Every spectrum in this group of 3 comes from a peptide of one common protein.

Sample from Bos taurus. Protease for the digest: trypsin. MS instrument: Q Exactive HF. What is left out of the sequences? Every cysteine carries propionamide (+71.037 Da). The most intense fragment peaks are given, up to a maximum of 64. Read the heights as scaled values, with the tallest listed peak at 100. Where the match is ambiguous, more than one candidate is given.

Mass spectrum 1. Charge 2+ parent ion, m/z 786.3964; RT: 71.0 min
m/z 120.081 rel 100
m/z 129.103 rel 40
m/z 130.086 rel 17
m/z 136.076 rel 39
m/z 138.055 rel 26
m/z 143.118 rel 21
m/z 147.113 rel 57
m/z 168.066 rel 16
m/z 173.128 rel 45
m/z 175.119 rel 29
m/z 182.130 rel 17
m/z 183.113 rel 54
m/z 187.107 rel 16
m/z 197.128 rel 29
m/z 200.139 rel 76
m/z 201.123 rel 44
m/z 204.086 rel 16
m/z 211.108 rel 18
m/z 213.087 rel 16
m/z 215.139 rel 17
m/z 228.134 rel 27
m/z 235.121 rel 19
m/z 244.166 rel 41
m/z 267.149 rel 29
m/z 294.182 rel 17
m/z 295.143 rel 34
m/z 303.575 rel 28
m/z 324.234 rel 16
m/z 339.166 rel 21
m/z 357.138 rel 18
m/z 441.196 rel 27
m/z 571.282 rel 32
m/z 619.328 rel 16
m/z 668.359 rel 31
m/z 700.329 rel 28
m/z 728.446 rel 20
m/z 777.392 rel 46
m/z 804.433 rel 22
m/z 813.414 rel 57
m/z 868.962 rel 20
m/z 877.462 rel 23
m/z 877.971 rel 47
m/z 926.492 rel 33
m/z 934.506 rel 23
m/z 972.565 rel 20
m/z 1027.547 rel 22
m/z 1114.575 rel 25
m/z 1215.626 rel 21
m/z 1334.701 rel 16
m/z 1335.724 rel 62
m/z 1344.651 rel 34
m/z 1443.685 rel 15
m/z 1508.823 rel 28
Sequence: QVETSTILENYFK
Chance of being right: 90%
Alternative assignments: none
Fragment matches: 120.081 is imm F; 200.139 is a2; 147.113 is y1; 813.414 is y6; 777.392 is parent-H2O^2; 129.103 is y1-H2O; 136.076 is imm Y; 926.492 is y7; 571.282 is y4; 197.128 is internal-TI-H2O; 700.329 is y5; 441.196 is b4-NH3; 228.134 is b2; 1114.575 is y9; 1027.547 is y8; 1215.626 is y10; 339.166 is b3-H2O; 211.108 is b2-NH3; 294.182 is y2; 130.086 is y1-NH3; 215.139 is internal-TI

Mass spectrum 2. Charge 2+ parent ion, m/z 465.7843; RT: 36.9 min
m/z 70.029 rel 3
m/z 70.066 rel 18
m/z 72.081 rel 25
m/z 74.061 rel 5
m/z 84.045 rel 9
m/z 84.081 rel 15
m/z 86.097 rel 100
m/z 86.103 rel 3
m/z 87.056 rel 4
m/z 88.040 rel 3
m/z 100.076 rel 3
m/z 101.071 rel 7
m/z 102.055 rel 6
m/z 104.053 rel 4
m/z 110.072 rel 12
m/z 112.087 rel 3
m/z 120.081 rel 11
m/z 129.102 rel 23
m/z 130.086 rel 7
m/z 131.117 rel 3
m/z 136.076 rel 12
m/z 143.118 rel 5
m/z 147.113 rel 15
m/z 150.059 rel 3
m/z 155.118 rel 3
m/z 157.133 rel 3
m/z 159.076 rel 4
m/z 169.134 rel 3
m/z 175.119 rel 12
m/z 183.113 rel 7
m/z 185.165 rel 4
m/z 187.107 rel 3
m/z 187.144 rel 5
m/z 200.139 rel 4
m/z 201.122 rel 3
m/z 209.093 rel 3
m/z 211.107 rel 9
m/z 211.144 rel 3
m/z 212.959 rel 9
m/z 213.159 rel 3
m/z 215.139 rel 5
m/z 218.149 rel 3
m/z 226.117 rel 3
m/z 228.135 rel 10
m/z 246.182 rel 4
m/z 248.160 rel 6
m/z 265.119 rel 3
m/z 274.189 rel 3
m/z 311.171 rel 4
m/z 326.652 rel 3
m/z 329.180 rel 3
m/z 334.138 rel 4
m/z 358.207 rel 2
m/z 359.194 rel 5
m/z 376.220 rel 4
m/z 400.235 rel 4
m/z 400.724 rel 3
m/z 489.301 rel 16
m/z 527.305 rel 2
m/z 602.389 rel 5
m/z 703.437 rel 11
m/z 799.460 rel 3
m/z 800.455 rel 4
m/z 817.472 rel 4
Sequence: LNTLLQTK
Chance of being right: 99%
Alternative assignments: none
Fragment matches: 86.097 is imm L/I; 129.102 is y1-H2O; 489.301 is y4; 84.081 is imm K-NH3; 147.113 is y1; 703.437 is y6; 228.135 is b2; 211.107 is b2-NH3; 84.045 is imm Q-NH3; 101.071 is imm Q; 130.086 is y1-NH3; 248.160 is y2; 187.144 is internal-TL-CO; 602.389 is y5; 74.061 is imm T; 359.194 is y3-NH3; 215.139 is internal-TL; 200.139 is a2; 400.235 is y7-H2O^2; 817.472 is y7; 87.056 is imm N; 376.220 is y3; 800.455 is y7-NH3; 311.171 is b3-H2O; 329.180 is b3; 799.460 is y7-H2O; 400.724 is y7-NH3^2; 358.207 is y3-H2O

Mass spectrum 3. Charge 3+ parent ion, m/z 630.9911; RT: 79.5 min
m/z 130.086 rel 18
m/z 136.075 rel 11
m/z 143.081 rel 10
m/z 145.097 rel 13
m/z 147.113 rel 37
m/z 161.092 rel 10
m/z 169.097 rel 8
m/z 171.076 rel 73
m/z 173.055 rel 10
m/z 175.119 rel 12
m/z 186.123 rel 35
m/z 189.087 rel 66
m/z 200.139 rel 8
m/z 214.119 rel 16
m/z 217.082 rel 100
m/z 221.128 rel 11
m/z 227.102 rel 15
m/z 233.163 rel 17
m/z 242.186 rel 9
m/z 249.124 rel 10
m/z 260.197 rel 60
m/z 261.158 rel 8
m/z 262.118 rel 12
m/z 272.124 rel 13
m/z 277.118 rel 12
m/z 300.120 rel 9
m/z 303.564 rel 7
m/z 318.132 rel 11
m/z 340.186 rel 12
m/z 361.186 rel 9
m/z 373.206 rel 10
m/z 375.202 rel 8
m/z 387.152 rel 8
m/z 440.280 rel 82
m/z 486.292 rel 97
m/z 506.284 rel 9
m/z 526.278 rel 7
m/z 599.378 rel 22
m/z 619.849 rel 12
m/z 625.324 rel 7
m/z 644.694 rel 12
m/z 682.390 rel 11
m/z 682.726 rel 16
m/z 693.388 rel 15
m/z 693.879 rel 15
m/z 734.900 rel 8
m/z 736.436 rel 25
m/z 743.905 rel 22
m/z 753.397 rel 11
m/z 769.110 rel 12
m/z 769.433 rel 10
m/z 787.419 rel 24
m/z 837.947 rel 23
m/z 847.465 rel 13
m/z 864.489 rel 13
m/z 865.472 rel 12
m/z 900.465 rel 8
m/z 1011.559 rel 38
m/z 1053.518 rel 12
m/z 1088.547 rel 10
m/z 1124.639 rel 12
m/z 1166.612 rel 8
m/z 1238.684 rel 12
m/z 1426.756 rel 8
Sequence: TDTSTFNLFQHLPELK
Chance of being right: 99%
Alternative assignments: none
Fragment matches: 217.082 is b2; 486.292 is y4; 189.087 is a2; 260.197 is y2; 1011.559 is y8; 147.113 is y1; 736.436 is y6; 787.419 is y13^2; 837.947 is y14^2; 743.905 is y12^2; 599.378 is y5; 130.086 is y1-NH3; 233.163 is internal-LF-CO; 693.388 is y11^2; 227.102 is internal-PE; 864.489 is y7; 847.465 is y7-NH3; 619.849 is y10^2; 1238.684 is y10; 262.118 is internal-FN; 1124.639 is y9; 340.186 is internal-LPE; 221.128 is internal-TF-CO; 318.132 is b3; 249.124 is internal-TF; 242.186 is y2-H2O; 506.284 is y8^2; 300.120 is b3-H2O; 387.152 is b4-H2O; 375.202 is internal-FNL; 261.158 is internal-LF; 734.900 is y12-H2O^2; 625.324 is parent-NH3^3; 526.278 is internal-LFQH

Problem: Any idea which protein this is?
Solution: Neurobeachin like 1 (NBEAL1, G3N3Y1).